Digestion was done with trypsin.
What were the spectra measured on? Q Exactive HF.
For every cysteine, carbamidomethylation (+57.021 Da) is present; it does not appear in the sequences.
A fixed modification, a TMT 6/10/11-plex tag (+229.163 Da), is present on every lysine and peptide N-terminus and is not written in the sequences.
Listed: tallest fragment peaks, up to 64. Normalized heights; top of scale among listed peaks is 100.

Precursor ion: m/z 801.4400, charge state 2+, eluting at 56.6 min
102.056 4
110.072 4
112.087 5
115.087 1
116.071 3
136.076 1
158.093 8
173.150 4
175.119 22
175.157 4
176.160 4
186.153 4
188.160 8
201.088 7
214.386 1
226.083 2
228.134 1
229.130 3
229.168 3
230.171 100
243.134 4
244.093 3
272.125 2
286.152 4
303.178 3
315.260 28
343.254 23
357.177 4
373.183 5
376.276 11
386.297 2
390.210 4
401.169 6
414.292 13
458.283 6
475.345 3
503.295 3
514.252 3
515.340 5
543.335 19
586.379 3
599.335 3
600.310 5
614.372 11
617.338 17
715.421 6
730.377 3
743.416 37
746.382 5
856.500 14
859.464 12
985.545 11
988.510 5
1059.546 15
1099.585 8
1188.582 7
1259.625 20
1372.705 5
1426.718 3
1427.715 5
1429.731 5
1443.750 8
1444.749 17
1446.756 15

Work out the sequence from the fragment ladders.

The precursor m/z of 801.4400 at charge 2+ translates to a neutral mass of 1600.865 Da.

Here is the y series, read from the C-terminus and starting from water plus a proton (19.018):
y1 175.119: +156.101 = R
y? 303.178: +128.059 = tentatively Q, or A + G, order unknown
y? 390.210: +87.032 = S
y? 503.295: +113.085 = L/I
y? 617.338: +114.043 = N
y? 746.382: +129.044 = E
y? 859.464: +113.082 = L/I
y? 988.510: +129.046 = E
y? 1059.546: +71.036 = A
y? 1188.582: +129.036 = E
y? 1259.625: +71.043 = A
MH+ - last y ion: 342.25 = L/I with the terminal +229.16

The b ladder begins at 1.007 (a proton) and is read from the N-terminus:
b1 343.254: +342.247 = L/I with the terminal +229.16
b2 414.292: +71.038 = A
b3 543.335: +129.043 = E
b4 614.372: +71.037 = A
b5 743.416: +129.044 = E
b6 856.500: +113.084 = L/I
b7 985.545: +129.045 = E
b8 1099.585: +114.040 = N

From these steps alone: LAEAELENLS{128.059}R. I and L are not distinguished.

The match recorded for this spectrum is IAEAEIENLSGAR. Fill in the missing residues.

128.059: GA, 128.059 by calculation
Its calculated mass is 1600.862 Da, and the precursor gives 1600.865.

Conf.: confident
Annotated peaks: {"102.056": "imm(E)", "112.087": "imm(R-17)", "158.093": "y1-17", "175.119": "y1", "201.088": "AE internal", "226.083": "EN-18 internal", "228.134": "NL internal", "229.130": "y2-17", "230.171": "whole tag", "243.134": "EI internal", "244.093": "EN internal", "272.125": "AEA internal", "286.152": "y3-17", "303.178": "y3", "315.260": "a1", "343.254": "b1", "357.177": "IEN internal", "373.183": "y4-17", "386.297": "a2", "390.210": "y4", "401.169": "AEAE internal", "414.292": "b2", "503.295": "y5", "515.340": "a3", "543.335": "b3", "586.379": "a4", "600.310": "y6-17", "614.372": "b4", "617.338": "y6", "715.421": "a5", "743.416": "b5", "746.382": "y7", "856.500": "b6", "859.464": "y8", "985.545": "b7", "988.510": "y9", "1059.546": "y10", "1099.585": "b8", "1188.582": "y11", "1259.625": "y12"}